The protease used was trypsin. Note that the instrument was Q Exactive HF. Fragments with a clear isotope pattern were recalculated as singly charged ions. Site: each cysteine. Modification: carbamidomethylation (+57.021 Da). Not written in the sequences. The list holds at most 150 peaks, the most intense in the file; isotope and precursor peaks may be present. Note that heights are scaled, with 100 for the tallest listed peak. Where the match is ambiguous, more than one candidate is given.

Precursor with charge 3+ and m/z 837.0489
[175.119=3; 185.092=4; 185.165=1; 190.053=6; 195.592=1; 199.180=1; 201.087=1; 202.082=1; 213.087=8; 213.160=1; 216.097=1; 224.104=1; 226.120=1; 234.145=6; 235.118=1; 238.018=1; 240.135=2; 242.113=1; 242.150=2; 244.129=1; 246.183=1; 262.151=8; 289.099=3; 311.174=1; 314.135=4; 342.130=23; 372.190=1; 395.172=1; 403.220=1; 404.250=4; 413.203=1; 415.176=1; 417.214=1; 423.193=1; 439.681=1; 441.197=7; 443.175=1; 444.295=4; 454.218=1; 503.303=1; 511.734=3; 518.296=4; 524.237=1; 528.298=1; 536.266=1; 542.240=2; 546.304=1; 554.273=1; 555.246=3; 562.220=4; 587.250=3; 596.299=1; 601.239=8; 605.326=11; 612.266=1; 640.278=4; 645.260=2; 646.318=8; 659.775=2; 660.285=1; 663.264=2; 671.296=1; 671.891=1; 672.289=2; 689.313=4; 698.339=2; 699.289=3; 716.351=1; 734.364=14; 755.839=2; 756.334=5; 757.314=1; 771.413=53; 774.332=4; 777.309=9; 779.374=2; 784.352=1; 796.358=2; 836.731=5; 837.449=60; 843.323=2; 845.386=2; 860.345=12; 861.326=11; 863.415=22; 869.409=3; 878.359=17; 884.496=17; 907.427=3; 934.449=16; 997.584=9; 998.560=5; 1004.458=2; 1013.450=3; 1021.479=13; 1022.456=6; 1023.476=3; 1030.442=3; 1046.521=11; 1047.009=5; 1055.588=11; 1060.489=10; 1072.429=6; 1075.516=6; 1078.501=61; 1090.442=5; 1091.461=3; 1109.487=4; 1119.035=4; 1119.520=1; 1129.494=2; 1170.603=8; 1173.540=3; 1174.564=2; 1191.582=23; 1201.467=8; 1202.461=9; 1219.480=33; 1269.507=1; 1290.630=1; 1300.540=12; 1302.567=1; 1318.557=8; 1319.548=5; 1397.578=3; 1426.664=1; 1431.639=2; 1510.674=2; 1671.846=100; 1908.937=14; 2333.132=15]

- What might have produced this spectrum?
  [+42.0106]-M[+15.9949]DKETNTPDEVLGSAEESNVASK (almost certain)

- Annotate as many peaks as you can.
  234.15 y2, 404.25 y4, 518.30 y5, 605.33 y6, 734.36 y7, 863.42 y8, 934.45 y9, 1021.48 y10, 1078.50 y11, 1191.58 y12, 596.30 y12²⁺, 1290.63 y13, 190.05 b1, 562.22 b4, 663.26 b5, 777.31 b6, 878.36 b7, 439.68 b7²⁺, 1090.44 b9, 1219.48 b10, 1318.56 b11, 659.78 b11²⁺, 1431.64 b12, 716.35 y7-H2O, 845.39 y8-H2O, 1004.46 y10-NH3, 1060.49 y11-H2O, 1174.56 y12-NH3, 645.26 b5-H2O, 860.35 b7-H2O, 861.33 b7-NH3, 1072.43 b9-H2O, 1201.47 b10-H2O, 1202.46 b10-NH3, 601.24 b10-H2O²⁺, 1300.54 b11-H2O, 1129.49 b21-H2O²⁺, 185.09 internal PD-CO, 185.17 internal VL-CO, 201.09 internal AE, 202.08 internal SN, 213.09 internal PD, 213.16 internal VL, 216.10 internal TN, 244.13 internal DK, 314.14 internal TPD, 342.13 internal PDE, 372.19 internal SNVA, 441.20 internal PDEV, 443.18 internal TPDE, 1319.55 b11 iso1